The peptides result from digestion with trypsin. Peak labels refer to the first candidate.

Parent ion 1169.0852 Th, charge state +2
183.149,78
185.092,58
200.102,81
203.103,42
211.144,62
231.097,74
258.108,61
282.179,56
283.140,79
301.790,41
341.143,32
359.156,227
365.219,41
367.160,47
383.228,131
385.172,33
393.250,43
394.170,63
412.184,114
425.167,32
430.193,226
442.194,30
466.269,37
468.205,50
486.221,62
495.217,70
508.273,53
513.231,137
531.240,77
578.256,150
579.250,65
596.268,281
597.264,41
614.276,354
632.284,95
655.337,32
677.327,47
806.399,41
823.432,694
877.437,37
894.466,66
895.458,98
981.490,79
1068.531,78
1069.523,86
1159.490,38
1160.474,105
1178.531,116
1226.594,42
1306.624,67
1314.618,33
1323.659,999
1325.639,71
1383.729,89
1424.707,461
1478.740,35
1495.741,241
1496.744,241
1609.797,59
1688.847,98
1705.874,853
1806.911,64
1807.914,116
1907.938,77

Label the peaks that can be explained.
mz,ion
393.250,y3+ +FVK
508.273,y4+ +D
655.337,y5+ +F
823.432,y7+ +PA
894.466,y8+ +A
981.490,y9+ +S
1068.531,y10+ +S
1226.594,y12+ +SA
1323.659,y13+ +P
1424.707,y14+ +T
1495.741,y15+ +A
1705.874,y17+ +PI
1806.911,y18+ +T
1907.938,y19+ +T
231.097,b2+ +TE
359.156,b3+ +Q
430.193,b4+ +A
531.240,b5+ +T
632.284,b6+ +T
806.399,y7-NH3+
877.437,y8-NH3+
1306.624,y13-NH3+
1688.847,y17-NH3+
341.143,b3-H2O+
412.184,b4-H2O+
513.231,b5-H2O+
614.276,b6-H2O+
895.458,b9-H2O+
1496.744,b16-H2O+
203.103,a2+
183.149,int PI-CO
185.092,int PS
200.102,int QA
211.144,int PI
258.108,int EQ
282.179,int PIA
383.228,int TPIA
578.256,int PAFDF
677.327,int PAFDFV
1807.914,y18+ M+1

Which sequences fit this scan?
TEQATTPIATPSASSAPAFDFVK (prob. 0.99)